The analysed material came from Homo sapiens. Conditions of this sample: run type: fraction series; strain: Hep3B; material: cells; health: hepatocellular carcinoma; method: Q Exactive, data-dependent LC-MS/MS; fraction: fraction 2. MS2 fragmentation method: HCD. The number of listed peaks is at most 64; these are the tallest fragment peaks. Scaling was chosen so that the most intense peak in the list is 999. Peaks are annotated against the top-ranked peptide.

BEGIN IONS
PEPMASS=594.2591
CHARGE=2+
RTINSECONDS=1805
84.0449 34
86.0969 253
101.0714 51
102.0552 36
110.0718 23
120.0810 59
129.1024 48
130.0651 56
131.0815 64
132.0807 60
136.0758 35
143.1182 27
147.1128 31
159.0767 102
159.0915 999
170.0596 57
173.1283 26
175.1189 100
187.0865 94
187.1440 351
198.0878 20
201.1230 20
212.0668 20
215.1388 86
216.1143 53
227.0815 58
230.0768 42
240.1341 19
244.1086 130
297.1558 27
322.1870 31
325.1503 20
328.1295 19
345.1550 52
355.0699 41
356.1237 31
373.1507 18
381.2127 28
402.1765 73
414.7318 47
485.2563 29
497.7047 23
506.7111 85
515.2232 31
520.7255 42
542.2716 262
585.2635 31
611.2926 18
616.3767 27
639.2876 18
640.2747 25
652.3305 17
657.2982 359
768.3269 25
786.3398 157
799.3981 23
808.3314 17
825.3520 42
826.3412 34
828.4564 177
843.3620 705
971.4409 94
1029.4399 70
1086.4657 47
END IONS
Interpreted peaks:
y1 175.1189
y2 322.1870
y4 542.2716
y5 657.2982
y6 786.3398
y7 843.3620
y8 1029.4399
y8(2+) 515.2232
y9 1086.4657
b2 159.0767
b3 345.1550
b4 402.1765
y5-NH3 640.2747
y6-H2O 768.3269
y7-H2O 825.3520
y7-NH3 826.3412
y8-NH3(2+) 506.7111
a2 131.0815
internal GW-CO 216.1143
internal GW 244.1086
internal WGE 373.1507
immonium E-H2O 84.0449
immonium E 102.0552
immonium F 120.0810
immonium Y 136.0758
immonium W 159.0915
Sequence: TGWGEN[Deamidated]GYFR, 0.99
Formula: C54H70N14O17
Calculated monoisotopic mass: 1186.5043 Da
Mass error: -0.6 ppm
Intensity explained: 64%
Protein: Dipeptidyl peptidase 1 (CTSC, P53634)
Location: 431-440
Species: Homo sapiens
Observed mass: 1186.504 Da
Stretches of unproven order: G7-Y8